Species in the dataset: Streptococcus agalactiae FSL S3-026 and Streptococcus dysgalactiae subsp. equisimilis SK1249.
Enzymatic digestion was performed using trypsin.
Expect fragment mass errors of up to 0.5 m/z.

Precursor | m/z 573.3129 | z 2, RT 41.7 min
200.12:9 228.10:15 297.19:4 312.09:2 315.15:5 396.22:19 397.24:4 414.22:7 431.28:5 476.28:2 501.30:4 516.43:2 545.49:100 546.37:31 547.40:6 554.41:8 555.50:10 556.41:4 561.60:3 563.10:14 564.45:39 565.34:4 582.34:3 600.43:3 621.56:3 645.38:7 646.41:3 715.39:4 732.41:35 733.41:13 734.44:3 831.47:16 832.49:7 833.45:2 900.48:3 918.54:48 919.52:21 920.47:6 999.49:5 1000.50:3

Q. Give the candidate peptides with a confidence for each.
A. NLSVSVDGQVK 0.99

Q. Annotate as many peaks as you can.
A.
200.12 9 a2
228.10 15 b2
297.19 4 b3-H2O
312.09 2 n/a
315.15 5 b3
396.22 19 b4-H2O
397.24 4 n/a
414.22 7 n/a
431.28 5 y4
476.28 2 n/a
501.30 4 b5
516.43 2 y10++
545.49 100 n/a
546.37 31 n/a
547.40 6 n/a
554.41 8 n/a
555.50 10 n/a
556.41 4 n/a
561.60 3 n/a
563.10 14 n/a
564.45 39 prec-H2O++
565.34 4 n/a
582.34 3 b6-H2O
600.43 3 b6
621.56 3 n/a
645.38 7 y6
646.41 3 y6 isotope
715.39 4 n/a
732.41 35 y7
733.41 13 y7 isotope
734.44 3 n/a
831.47 16 y8
832.49 7 y8 isotope
833.45 2 n/a
900.48 3 n/a
918.54 48 y9
919.52 21 y9 isotope
920.47 6 n/a
999.49 5 b10
1000.50 3 b10 isotope